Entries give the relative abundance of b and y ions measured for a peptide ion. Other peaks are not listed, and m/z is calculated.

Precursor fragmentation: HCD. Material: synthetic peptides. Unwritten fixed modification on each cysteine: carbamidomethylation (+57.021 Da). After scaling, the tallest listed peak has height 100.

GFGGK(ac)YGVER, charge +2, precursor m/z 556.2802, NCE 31
175.119	11	y1
205.097	18	b2
262.119	6	b3
304.162	9	y2
319.140	2	b4
397.214	9	y6 2+
403.230	3	y3
425.725	3	y7 2+
460.251	47	y4
489.246	5	b5
527.769	4	y9 2+
623.315	80	y5
652.309	1	b6
793.420	13	y6
850.442	23	y7
907.463	100	y8

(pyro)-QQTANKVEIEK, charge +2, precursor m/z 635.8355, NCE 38
147.113	95	y1
240.098	100	b2
276.155	64	y2
341.146	93	b3
389.239	37	y3
412.183	30	b4
430.248	7	y7 2+
465.766	6	y8 2+
516.290	8	y9 2+
518.282	43	y4
526.226	11	b5
617.350	39	y5
654.321	9	b6
745.445	25	y6
753.389	43	b7
859.488	32	y7
882.432	55	b8
930.525	14	y8
995.516	9	b9
1031.573	10	y9
1124.558	3	b10

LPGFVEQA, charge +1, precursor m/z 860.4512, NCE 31
211.144	24	b2
218.114	18	y2
268.166	30	b3
347.156	11	y3
415.234	78	b4
446.225	10	y4
514.302	70	b5
643.345	50	b6
747.367	100	y7
771.404	35	b7

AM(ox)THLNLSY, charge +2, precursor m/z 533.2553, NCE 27
182.081	100	y1
219.080	4	b2
269.113	63	y2
342.660	13	b6 2+
382.197	2	y3
399.202	14	b7 2+
442.718	17	b8 2+
457.186	7	b4
570.270	13	b5
684.313	45	b6
797.397	76	b7
847.431	3	y7
884.429	48	b8
994.466	1	y8

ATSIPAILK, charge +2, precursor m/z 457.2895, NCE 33
147.113	8	y1
173.092	16	b2
260.124	2	b3
260.197	14	y2
271.189	8	y5 2+
373.281	9	y3
444.318	5	y4
541.371	100	y5
654.455	10	y6
741.487	34	y7
842.535	2	y8

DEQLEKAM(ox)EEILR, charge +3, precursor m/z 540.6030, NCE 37
175.119	74	y1
245.077	95	b2
288.203	38	y2
373.135	40	b3
401.287	64	y3
403.707	4	y6 2+
486.219	3	b4
503.273	100	y8 2+
530.330	58	y4
567.795	49	y9 2+
624.337	47	y10 2+
659.372	76	y5
688.366	8	y11 2+
806.408	38	y6
877.445	72	y7
1005.540	14	y8
1134.582	10	y9

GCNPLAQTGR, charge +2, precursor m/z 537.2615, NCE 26
175.119	2	y1
218.059	40	b2
232.140	5	y2
332.102	12	b3
333.188	11	y3
371.714	25	y7 2+
428.735	26	y8 2+
429.155	3	b4
461.247	15	y4
508.751	3	y9 2+
532.284	36	y5
542.239	3	b5
613.276	3	b6
645.368	13	y6
741.335	2	b7
742.421	100	y7
856.464	45	y8

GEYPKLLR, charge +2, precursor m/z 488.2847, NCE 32
175.119	9	y1
187.071	17	b2
265.195	2	y4 2+
288.203	4	y2
313.721	43	y5 2+
350.135	2	b3
395.253	27	y6 2+
401.287	13	y3
529.382	17	y4
626.435	100	y5
789.498	15	y6

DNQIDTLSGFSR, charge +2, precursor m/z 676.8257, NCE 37
175.119	14	y1
230.077	41	b2
262.151	9	y2
358.136	38	b3
409.219	3	y3
466.241	22	y4
471.220	4	b4
553.273	58	y5
666.357	24	y6
767.405	58	y7
882.432	100	y8
995.516	41	y9
1123.574	5	y10

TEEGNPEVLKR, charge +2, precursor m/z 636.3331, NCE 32
175.119	19	y1
231.098	51	b2
303.214	6	y2
360.140	9	b3
371.235	15	y6 2+
416.298	11	y3
417.162	4	b4
428.256	3	y7 2+
456.767	4	y8 2+
515.366	12	y4
521.288	12	y9 2+
531.205	5	b5
585.809	4	y10 2+
644.409	7	y5
741.462	100	y6
855.505	12	y7
912.526	34	y8
1041.569	41	y9
1170.611	2	y10

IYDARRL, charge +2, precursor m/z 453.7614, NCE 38
132.102	2	y1
258.174	73	y4 2+
277.155	3	b2
288.203	7	y2
315.688	5	y5 2+
388.214	3	b6 2+
392.182	2	b3
397.219	100	y6 2+
515.341	6	y4
619.320	4	b5
630.368	3	y5
775.421	5	b6
793.432	4	y6

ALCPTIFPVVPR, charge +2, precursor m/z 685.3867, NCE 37
175.119	14	y1
185.128	16	b2
272.172	18	y2
345.159	13	b3
371.240	54	y3
414.261	14	y7 2+
442.212	14	b4
470.309	11	y4
513.311	2	y9 2+
567.361	57	y5
593.326	30	y10 2+
714.430	53	y6
827.514	40	y7
928.561	17	y8
1025.614	100	y9
1185.645	28	y10

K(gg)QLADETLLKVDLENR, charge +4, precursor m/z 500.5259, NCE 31
175.119	9	y1
186.106	3	b2 2+
242.648	5	b3 2+
289.162	29	y2
335.680	4	b5 2+
371.204	57	b2
400.201	5	b6 2+
418.204	25	y3
437.243	55	y7 2+
450.725	6	b7 2+
482.260	7	y12 3+
484.288	62	b3
493.785	82	y8 2+
531.289	33	y4
550.327	65	y9 2+
555.325	23	b4
600.851	79	y10 2+
646.315	59	y5
665.372	30	y11 2+
670.352	39	b5
722.886	65	y12 2+
734.904	6	b12 2+
745.384	100	y6
758.404	33	y13 2+
799.394	26	b6
814.946	11	y14 2+
873.479	51	y7
900.442	11	b7
986.563	23	y8
1099.647	6	y9